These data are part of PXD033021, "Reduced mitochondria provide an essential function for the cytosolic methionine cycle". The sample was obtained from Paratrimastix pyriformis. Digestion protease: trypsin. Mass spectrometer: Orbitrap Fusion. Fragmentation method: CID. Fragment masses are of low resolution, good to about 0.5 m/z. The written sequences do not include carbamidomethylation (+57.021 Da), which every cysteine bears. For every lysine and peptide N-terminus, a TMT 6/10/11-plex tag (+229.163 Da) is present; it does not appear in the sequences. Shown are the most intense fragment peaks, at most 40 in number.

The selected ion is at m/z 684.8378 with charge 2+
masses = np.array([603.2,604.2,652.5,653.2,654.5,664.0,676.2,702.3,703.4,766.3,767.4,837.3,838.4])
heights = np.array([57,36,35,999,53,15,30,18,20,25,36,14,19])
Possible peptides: {"EEDAYPIM(ox)R": "probable"}
Modified residues: oxidation on M8
Elemental formula: C56[13C]4H94N13[15N]O20S
Theoretical neutral mass: 1367.6594 Da
Explained intensity: 7%
Backbone bonds with an ion: 2 of 8
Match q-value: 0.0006
Species: Paratrimastix pyriformis
Neutral mass: 1367.661 Da
Ions assigned: {"b3": 603.2, "y6": 766.3, "b5": 837.3}